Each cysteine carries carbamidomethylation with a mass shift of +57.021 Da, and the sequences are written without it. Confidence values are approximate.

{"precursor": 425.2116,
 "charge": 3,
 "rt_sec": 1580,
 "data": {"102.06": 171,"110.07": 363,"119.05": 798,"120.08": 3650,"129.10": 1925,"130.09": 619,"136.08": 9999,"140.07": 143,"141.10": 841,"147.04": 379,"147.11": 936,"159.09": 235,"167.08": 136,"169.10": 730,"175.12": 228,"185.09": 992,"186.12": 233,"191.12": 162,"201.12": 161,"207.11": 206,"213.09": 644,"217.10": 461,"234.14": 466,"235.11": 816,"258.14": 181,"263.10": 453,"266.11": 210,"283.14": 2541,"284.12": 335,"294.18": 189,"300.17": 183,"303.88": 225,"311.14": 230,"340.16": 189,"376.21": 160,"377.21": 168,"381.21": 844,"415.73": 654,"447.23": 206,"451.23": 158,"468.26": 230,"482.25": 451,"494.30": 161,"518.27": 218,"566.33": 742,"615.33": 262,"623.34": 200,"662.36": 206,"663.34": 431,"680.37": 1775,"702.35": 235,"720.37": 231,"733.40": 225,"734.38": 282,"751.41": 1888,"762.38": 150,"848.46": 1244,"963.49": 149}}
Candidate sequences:
- YFDPANGKFSK, confident, 99%
Calculated mass: 1272.6139 Da; Error: -0.7 ppm; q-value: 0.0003; Species: Homo sapiens; Neutral mass: 1272.613 Da; Order not fixed by the main ion series: Y1-F2, G7-K8
Assigned peaks:
immonium F 120.08
y1-H2O+ 129.10
y1-NH3+ 130.09
immonium Y 136.08
internal PA-CO 141.10
y1+ 147.11
internal PA 169.10
internal DP-CO 185.09
internal GK 186.12
internal FS-CO 207.11
internal DP 213.09
internal FS-H2O 217.10
y2+ 234.14
internal FS 235.11
internal FD 263.10
a2+ 283.14
internal DPA 284.12
internal NGK 300.17
b2+ 311.14
internal PANG 340.16
y7++ 376.21
y3+ 381.21
y8-H2O++ 415.73
internal NGKF 447.23
internal PANGK 468.26
y9++ 482.25
y5+ 566.33
internal PANGKF 615.33
y6-H2O+ 662.36
y6-NH3+ 663.34
y6+ 680.37
y7-H2O+ 733.40
y7-NH3+ 734.38
y7+ 751.41
y8+ 848.46
y9+ 963.49

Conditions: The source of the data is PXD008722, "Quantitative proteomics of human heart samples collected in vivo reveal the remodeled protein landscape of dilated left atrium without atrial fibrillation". The sample was obtained from Homo sapiens. Experimental condition: material: right atrium biopsy; clinical group: mitral valve regurgitation; fraction: 9. Proteins were proteolysed with trypsin. Spectra were recorded on Q Exactive using HCD fragmentation.